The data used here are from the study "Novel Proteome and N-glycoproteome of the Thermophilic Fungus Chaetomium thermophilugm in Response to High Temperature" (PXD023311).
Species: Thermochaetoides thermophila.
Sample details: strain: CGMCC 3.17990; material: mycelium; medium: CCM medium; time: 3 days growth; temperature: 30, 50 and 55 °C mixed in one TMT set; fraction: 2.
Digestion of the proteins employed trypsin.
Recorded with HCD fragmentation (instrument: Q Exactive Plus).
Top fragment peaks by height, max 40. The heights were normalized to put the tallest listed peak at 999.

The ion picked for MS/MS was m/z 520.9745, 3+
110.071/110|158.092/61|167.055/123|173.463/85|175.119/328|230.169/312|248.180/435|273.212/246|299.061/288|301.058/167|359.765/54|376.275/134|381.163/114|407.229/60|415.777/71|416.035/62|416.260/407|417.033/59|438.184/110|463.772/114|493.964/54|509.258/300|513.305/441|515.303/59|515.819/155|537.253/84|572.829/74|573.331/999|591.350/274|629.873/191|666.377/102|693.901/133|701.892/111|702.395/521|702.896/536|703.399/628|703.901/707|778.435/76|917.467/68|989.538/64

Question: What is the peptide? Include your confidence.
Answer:
#1 [+229.1629]-GK[+229.1629]VSAEDLQR (99%)

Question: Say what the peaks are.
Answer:
158.092,y1-NH3+
175.119,y1+
230.169,whole tag
415.777,b4++
416.260,y3+
515.303,prec-NH3+++
515.819,b6++
573.331,b7++
629.873,b8++
693.901,b9++
917.467,y8+

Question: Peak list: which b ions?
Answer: b4, b6, b7, b8 and b9.